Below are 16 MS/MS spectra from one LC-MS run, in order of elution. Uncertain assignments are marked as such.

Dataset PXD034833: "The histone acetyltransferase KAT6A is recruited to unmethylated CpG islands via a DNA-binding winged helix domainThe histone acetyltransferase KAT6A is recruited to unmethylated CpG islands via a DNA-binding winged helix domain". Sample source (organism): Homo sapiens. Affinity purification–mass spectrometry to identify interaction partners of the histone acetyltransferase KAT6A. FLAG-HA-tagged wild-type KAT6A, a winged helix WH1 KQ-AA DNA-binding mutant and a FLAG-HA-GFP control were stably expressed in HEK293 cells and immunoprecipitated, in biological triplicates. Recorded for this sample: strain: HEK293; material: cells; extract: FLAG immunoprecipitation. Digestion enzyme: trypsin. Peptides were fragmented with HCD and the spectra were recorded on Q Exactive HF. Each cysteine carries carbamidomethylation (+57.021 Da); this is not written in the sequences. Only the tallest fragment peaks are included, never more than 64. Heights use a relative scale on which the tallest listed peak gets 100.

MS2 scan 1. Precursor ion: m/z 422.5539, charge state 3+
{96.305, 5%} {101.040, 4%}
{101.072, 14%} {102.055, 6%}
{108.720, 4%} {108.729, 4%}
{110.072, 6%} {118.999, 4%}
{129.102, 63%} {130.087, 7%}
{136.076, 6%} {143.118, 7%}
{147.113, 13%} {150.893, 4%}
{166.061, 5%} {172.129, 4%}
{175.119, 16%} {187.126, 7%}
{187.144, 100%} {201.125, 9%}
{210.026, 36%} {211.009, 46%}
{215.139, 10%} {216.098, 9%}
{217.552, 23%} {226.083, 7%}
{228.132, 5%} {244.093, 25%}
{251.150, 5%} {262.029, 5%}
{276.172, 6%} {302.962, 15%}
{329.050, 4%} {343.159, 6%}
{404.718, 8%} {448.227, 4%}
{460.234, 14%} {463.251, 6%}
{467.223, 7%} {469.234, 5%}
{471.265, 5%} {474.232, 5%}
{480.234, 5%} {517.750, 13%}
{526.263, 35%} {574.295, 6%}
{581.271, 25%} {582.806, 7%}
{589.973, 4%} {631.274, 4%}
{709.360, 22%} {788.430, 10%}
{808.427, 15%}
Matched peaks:
175.119 → y1+
467.223 → y3+
581.271 → y4+
709.360 → y5+
808.427 → y6+
404.718 → y6++
469.234 → y7++
526.263 → y8++
582.806 → y9++
215.139 → b2+
460.234 → y7-H2O++
517.750 → y8-NH3++
574.295 → y9-NH3++
187.144 → a2+
216.098 → int NE-CO
226.083 → int NE-H2O
228.132 → int LN
244.093 → int NE
343.159 → int NEV
102.055 → imm. E
136.076 → imm. Y
Peptide: TLNEVKNYER
Probability correct: 99%
Other contenders: n/a

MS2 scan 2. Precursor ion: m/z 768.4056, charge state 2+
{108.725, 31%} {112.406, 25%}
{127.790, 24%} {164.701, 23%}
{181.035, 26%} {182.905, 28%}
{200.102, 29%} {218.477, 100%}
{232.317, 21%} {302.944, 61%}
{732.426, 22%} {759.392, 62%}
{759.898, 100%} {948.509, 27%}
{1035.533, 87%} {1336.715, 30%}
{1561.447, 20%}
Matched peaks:
732.426 → y6+
948.509 → y8+
1035.533 → y9+
1336.715 → y12+
200.102 → b2+
759.392 → precursor-H2O++
759.898 → precursor-NH3++
Peptide: QATSISSETKNTLR
Probability correct: 90%
Other contenders: n/a

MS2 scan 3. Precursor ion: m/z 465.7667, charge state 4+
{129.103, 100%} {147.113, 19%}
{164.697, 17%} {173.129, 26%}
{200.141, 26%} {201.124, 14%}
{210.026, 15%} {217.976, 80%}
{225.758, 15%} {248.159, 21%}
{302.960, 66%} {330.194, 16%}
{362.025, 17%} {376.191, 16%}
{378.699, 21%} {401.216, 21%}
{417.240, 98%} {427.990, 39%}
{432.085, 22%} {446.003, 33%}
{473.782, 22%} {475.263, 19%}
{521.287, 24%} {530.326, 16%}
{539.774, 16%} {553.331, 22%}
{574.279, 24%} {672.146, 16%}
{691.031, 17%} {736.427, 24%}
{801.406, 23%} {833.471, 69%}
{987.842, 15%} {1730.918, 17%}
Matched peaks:
147.113 → y1+
248.159 → y2+
521.287 → y5+
736.427 → y7+
833.471 → y8+
417.240 → y8++
473.782 → y9++
530.326 → y10++
574.279 → b5+
801.406 → b7+
401.216 → b7++
129.103 → y1-H2O+
Peptide: SKKDDINLLPSKSSVTK
Probability correct: 99%
Other contenders: n/a

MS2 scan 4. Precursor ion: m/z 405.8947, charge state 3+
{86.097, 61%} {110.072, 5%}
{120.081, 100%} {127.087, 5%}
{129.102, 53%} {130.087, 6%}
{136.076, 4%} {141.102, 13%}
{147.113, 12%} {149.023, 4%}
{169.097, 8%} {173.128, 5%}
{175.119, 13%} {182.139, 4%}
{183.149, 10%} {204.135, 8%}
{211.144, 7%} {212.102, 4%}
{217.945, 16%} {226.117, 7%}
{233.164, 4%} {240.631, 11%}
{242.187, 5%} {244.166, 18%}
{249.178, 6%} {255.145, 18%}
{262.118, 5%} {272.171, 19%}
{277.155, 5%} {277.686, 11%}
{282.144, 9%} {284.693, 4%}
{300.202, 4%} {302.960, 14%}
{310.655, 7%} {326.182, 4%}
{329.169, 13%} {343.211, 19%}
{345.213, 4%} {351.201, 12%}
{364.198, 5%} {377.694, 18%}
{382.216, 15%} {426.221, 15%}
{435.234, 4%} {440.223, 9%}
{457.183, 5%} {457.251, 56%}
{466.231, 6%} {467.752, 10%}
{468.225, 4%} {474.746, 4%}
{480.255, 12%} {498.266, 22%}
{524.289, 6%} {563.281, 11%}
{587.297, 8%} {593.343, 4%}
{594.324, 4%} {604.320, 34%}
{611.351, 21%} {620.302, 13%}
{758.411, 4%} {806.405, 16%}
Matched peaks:
147.113 → y1+
204.135 → y2+
351.201 → y3+
466.231 → y4+
563.281 → y5+
282.144 → y5++
620.302 → y6+
310.655 → y6++
806.405 → y8+
467.752 → y9++
524.289 → y10++
382.216 → y11+++
169.097 → b2+
129.102 → y1-H2O+
130.087 → y1-NH3+
498.266 → b10-NH3++
141.102 → a2+
86.097 → imm. L/I
120.081 → imm. F
Peptide: APLKSVGPDFGK
Probability correct: 99%
Other contenders: n/a
Probable second peptide in the scan: KGPQSLFNAPR, 3+, precursor 405.56. Ions: y1+ 175.119, y2+ 272.171, y3+ 343.211, y4+ 457.251, y5+ 604.320, b6+ 611.351

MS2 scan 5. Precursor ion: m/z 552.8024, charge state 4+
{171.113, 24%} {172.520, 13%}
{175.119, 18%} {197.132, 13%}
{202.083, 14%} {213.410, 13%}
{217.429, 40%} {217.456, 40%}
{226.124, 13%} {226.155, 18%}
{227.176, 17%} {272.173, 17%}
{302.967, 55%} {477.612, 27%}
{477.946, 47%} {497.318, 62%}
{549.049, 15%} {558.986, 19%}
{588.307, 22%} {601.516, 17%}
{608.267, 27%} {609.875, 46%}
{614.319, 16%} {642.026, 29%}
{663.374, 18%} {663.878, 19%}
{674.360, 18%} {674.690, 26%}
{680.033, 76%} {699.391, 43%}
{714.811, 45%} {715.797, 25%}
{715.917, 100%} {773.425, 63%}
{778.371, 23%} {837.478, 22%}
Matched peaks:
175.119 → y1+
272.173 → y2+
497.318 → y4+
609.875 → y11++
715.917 → y13++
477.612 → y13+++
773.425 → y14++
837.478 → y15++
642.026 → y17+++
680.033 → y18+++
171.113 → b2+
778.371 → b7+
202.083 → int NS
226.155 → int PK
477.946 → y13+++ 13C
Peptide: GLNSYKDPDNPGRIALPKPR
Probability correct: 90%
Other contenders: n/a

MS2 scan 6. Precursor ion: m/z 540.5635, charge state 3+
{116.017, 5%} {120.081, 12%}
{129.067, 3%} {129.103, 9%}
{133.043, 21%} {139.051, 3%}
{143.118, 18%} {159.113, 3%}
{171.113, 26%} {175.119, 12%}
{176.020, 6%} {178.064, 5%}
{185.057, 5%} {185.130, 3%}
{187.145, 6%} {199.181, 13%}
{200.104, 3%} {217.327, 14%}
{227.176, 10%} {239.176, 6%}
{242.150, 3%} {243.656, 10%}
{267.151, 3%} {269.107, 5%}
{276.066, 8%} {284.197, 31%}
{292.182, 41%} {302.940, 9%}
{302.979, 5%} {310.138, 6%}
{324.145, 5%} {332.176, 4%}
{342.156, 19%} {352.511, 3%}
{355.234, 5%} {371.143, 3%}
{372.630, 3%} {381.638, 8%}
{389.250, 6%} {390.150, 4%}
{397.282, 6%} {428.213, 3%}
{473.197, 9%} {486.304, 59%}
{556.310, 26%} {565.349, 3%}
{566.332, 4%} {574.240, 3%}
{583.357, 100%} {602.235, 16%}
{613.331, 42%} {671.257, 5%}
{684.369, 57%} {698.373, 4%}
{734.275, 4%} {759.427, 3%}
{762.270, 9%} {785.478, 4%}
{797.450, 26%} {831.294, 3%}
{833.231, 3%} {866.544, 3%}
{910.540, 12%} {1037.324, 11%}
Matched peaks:
175.119 → y1+
389.250 → y3+
486.304 → y4+
243.656 → y4++
583.357 → y5+
292.182 → y5++
698.373 → y6+
574.240 → y9++
342.156 → b3+
473.197 → b4+
602.235 → b5+
762.270 → b6+
381.638 → b6++
1037.324 → b8+
565.349 → y5-H2O+
566.332 → y5-NH3+
324.145 → b3-H2O+
372.630 → b6-H2O++
734.275 → a6+
269.107 → int HM
276.066 → int CD
310.138 → int DPP
120.081 → imm. F
133.043 → imm. C(cam)
Peptide: GFHMECCDPPLTR
Probability correct: 99%
Other contenders: n/a

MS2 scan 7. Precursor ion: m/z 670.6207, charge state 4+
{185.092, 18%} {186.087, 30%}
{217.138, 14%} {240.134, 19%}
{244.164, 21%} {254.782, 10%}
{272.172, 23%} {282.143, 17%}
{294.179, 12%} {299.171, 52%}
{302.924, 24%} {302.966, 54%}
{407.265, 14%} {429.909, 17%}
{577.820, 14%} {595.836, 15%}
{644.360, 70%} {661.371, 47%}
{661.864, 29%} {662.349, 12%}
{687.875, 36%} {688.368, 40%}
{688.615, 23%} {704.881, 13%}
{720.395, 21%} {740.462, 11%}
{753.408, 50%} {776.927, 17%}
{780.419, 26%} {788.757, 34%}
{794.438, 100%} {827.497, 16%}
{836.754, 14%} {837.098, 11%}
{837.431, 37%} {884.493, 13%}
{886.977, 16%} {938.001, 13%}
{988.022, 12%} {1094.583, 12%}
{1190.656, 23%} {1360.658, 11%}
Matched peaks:
827.497 → y8+
1190.656 → y11+
595.836 → y11++
644.360 → y12++
429.909 → y12+++
687.875 → y13++
780.419 → y15++
837.431 → y16++
886.977 → y17++
988.022 → y19++
794.438 → y23+++
186.087 → b2+
299.171 → b3+
282.143 → b3-NH3+
185.092 → int SP
240.134 → int APA
294.179 → int PPV
407.265 → int LPPV
Peptide: NALPPVLTTVNGQSPPEHSAPAKVVR
Probability correct: 90%
Other contenders: n/a

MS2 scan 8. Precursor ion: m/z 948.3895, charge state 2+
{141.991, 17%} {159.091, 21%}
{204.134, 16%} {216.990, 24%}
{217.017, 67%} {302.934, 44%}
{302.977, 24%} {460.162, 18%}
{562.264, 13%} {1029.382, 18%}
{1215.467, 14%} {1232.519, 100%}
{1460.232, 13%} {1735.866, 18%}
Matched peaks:
204.134 → y2+
562.264 → y5+
1232.519 → y11+
1215.467 → y11-NH3+
460.162 → b5-H2O+
159.091 → imm. W
Peptide: SSTSDWPTDNQDGWDGK
Probability correct: 60%
Other contenders: other (40%)

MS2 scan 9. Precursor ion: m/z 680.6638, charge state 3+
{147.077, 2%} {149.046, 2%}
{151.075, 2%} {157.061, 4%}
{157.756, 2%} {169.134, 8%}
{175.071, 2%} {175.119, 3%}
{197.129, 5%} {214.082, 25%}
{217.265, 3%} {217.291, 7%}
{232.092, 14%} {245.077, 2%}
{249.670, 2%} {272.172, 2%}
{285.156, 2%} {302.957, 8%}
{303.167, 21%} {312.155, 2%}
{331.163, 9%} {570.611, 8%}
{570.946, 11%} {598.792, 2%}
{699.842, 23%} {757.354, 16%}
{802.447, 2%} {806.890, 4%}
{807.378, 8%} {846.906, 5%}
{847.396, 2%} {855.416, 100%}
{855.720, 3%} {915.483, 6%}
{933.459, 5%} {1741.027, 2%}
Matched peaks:
175.119 → y1+
699.842 → y12++
757.354 → y13++
806.890 → y14++
855.416 → y15++
933.459 → y17++
175.071 → b2+
232.092 → b3+
331.163 → b4+
846.906 → y15-NH3++
157.061 → b2-H2O+
214.082 → b3-H2O+
147.077 → a2+
303.167 → a4+
169.134 → int VP-CO
197.129 → int VP
312.155 → int PVD
Peptide: SSGVPVDGFYTEEVRQGGR
Probability correct: 90%
Other contenders: n/a

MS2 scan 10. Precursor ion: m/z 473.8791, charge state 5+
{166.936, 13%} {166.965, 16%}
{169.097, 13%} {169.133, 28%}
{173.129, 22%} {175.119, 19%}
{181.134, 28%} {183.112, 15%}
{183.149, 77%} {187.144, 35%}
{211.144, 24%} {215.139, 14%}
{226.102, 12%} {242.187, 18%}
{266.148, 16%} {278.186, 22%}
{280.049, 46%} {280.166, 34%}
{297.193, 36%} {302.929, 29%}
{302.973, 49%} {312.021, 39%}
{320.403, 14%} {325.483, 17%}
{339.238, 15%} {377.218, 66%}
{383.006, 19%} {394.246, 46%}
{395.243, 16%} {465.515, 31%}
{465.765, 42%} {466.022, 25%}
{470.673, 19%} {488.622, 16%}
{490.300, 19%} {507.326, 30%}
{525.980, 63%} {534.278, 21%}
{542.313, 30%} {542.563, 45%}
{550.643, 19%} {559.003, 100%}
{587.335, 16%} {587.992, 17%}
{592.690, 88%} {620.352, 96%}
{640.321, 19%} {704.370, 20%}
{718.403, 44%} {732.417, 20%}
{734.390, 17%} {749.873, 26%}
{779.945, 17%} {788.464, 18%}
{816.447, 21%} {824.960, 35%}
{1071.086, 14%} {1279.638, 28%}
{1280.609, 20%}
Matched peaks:
718.403 → y6+
534.278 → y8++
1279.638 → y10+
640.321 → y10++
704.370 → y11++
824.960 → y13++
620.352 → y15+++
297.193 → b3+
394.246 → b4+
507.326 → b5+
816.447 → y13-NH3++
183.112 → b2-NH3+
280.166 → b3-NH3+
377.218 → b4-NH3+
490.300 → b5-NH3+
266.148 → int APP
339.238 → int PLK
Peptide: KAPPIPLKLKPDYWSDKLQK
Probability correct: 90%
Other contenders: n/a

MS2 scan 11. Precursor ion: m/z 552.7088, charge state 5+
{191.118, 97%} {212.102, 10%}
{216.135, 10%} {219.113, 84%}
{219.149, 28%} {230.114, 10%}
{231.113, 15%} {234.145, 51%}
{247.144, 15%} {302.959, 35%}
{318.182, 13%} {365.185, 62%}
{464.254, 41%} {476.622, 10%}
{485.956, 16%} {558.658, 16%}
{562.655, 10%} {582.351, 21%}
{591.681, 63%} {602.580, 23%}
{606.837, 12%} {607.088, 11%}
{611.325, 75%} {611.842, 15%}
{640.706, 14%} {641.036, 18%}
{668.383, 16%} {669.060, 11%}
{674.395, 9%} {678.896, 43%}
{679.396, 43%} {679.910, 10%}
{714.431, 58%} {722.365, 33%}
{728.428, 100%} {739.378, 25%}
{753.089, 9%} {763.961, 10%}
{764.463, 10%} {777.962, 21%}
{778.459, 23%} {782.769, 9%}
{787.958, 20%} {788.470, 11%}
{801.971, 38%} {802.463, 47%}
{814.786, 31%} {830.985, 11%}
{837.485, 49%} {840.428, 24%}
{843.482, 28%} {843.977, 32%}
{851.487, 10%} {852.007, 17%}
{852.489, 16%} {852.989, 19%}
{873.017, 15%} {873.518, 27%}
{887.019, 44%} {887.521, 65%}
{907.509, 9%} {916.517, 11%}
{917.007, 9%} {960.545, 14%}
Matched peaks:
234.145 → y2+
365.185 → y3+
464.254 → y4+
611.325 → y5+
739.378 → y6+
840.428 → y7+
814.786 → y23+++
219.113 → b2+
318.182 → b3+
837.485 → b17++
558.658 → b17+++
887.019 → b18++
591.681 → b18+++
960.545 → b19++
640.706 → b19+++
216.135 → y2-H2O+
679.910 → b13-NH3++
191.118 → a2+
212.102 → int PGG
219.149 → int FV-CO
230.114 → int TQ
247.144 → int FV
641.036 → b19+++ 13C
887.521 → b18++ 13C
Peptide: AFVPAKRPIAARPSPGGVFTQFVMSK
Probability correct: 90%
Other contenders: n/a

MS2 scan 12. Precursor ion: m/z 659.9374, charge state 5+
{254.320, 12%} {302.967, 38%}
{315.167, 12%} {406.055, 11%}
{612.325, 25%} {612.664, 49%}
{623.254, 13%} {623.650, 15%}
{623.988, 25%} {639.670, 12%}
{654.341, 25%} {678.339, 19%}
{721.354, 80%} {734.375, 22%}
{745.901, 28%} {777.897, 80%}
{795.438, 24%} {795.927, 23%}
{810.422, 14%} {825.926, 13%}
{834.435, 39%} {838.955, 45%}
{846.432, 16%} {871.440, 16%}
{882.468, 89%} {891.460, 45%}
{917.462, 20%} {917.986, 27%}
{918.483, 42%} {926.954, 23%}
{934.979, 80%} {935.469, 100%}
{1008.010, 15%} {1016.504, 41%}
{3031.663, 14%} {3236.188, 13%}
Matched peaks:
721.354 → y11++
777.897 → y12++
834.435 → y13++
891.460 → y14++
934.979 → y15++
623.650 → y15+++
1016.504 → y16++
871.440 → b15++
825.926 → y13-NH3++
882.468 → y14-H2O++
1008.010 → y16-NH3++
315.167 → int SNL
623.988 → y15+++ 13C
Peptide: VTMTKVTLENFYSNLIAQHEEREMRQK
Probability correct: 60%
Other contenders: other (40%)

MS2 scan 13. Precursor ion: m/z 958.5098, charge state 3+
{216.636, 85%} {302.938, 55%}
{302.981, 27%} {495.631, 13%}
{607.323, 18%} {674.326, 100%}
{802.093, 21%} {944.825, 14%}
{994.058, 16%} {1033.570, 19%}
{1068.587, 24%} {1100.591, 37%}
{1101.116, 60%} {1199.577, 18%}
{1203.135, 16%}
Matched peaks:
674.326 → y5+
1199.577 → y10+
1068.587 → y18++
607.323 → b5+
1100.591 → b19++
1033.570 → b9-NH3+
Peptide: LIQDHMAKLQLNLRPVDVDPECLR
Probability correct: 60%
Other contenders: other (40%)

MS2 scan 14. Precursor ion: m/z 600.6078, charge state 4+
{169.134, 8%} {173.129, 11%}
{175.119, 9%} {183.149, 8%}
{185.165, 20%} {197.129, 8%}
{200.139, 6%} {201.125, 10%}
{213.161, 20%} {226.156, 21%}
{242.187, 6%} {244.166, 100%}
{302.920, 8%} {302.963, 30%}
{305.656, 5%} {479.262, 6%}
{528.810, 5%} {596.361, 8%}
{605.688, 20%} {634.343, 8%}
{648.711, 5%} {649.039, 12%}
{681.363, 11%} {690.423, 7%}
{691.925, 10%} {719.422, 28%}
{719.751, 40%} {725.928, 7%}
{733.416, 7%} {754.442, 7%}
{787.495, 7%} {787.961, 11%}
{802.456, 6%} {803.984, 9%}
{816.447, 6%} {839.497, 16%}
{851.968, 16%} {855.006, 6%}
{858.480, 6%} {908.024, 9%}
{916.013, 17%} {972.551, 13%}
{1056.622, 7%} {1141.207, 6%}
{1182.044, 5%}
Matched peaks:
244.166 → y2+
213.161 → b2+
725.928 → b13++
754.442 → b14++
803.984 → b15++
839.497 → b16++
908.024 → b17++
605.688 → b17+++
719.422 → b20+++
226.156 → y2-H2O+
185.165 → a2+
479.262 → int HIID
719.751 → b20+++ 13C
Peptide: VLLKALERLEGVEGVAHIIDPK
Probability correct: 90%
Other contenders: n/a

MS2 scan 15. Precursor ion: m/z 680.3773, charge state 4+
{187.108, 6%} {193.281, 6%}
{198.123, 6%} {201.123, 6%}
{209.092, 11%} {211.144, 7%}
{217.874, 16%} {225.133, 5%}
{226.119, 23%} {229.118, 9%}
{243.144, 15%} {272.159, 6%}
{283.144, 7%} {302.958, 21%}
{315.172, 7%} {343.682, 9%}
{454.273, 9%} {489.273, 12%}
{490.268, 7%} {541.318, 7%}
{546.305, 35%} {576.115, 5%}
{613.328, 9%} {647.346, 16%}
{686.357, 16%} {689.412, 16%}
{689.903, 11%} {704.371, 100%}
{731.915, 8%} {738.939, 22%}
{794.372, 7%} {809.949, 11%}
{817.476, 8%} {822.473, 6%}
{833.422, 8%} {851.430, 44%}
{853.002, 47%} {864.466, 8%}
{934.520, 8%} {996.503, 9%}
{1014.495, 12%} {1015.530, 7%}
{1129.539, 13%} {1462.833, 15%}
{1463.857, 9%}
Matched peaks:
489.273 → y4+
546.305 → y5+
647.346 → y6+
704.371 → y7+
851.430 → y8+
1014.495 → y9+
1129.539 → y10+
243.144 → b2+
689.412 → b13++
738.939 → b14++
853.002 → b16++
934.520 → b17++
315.172 → y6-H2O++
686.357 → y7-H2O+
343.682 → y7-H2O++
833.422 → y8-H2O+
996.503 → y9-H2O+
225.133 → b2-H2O+
226.119 → b2-NH3+
187.108 → int SV
201.123 → int LS
211.144 → int PL
229.118 → int LD
Peptide: NKPLSPIKLTPTSVLDYFGTGSVQR
Probability correct: 90%
Other contenders: n/a

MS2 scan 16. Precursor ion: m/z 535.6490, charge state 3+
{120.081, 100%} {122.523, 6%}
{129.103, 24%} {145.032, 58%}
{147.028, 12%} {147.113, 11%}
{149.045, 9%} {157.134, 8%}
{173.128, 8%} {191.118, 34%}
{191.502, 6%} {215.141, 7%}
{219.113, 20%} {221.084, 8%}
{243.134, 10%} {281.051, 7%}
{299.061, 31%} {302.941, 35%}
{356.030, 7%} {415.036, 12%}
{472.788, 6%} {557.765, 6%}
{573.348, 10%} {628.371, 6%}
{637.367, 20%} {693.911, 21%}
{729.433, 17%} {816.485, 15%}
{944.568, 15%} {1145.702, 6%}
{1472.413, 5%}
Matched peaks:
147.113 → y1+
816.485 → y7+
944.568 → y8+
472.788 → y8++
637.367 → y11++
693.911 → y12++
729.433 → y13++
219.113 → b2+
129.103 → y1-H2O+
628.371 → y11-H2O++
191.118 → a2+
243.134 → int IE
120.081 → imm. F
Peptide: FAIETVKNLLESLK
Probability correct: 90%
Other contenders: n/a